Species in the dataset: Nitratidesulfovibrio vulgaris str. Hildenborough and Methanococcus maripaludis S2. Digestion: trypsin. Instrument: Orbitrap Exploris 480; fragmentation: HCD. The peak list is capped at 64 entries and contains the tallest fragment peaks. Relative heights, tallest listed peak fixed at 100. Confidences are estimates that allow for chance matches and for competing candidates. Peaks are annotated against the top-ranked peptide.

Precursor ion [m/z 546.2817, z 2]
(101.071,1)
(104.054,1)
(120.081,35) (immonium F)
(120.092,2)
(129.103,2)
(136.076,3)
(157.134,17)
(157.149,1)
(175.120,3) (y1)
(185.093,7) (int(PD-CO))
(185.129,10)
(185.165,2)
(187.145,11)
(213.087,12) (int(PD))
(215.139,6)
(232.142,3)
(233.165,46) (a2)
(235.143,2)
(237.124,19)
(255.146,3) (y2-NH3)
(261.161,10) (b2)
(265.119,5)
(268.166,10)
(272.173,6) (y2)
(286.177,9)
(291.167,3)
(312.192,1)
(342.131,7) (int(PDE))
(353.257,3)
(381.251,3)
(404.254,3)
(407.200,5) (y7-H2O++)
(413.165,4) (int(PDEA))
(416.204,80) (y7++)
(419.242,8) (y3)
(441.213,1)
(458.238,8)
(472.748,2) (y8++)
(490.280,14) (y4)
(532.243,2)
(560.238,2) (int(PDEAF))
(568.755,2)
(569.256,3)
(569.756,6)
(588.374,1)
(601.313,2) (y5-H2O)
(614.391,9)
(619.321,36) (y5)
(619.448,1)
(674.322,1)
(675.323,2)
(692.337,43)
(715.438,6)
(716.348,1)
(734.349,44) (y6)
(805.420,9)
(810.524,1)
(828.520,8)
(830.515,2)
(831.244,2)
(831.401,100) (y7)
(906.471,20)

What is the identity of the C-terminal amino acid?
Arginine, symbol R.

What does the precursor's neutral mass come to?
1090.549 Da, which is the difference m/z − 1.00728 multiplied by 2.

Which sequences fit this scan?
FLPDEAFPR
Confidence: very high
Probable co-eluting peptide: AITIFSPEGR [z=2] - b2 185.129, y2 232.142, b3 286.177, y4 458.238, y6 692.337, y7 805.420, y8 906.471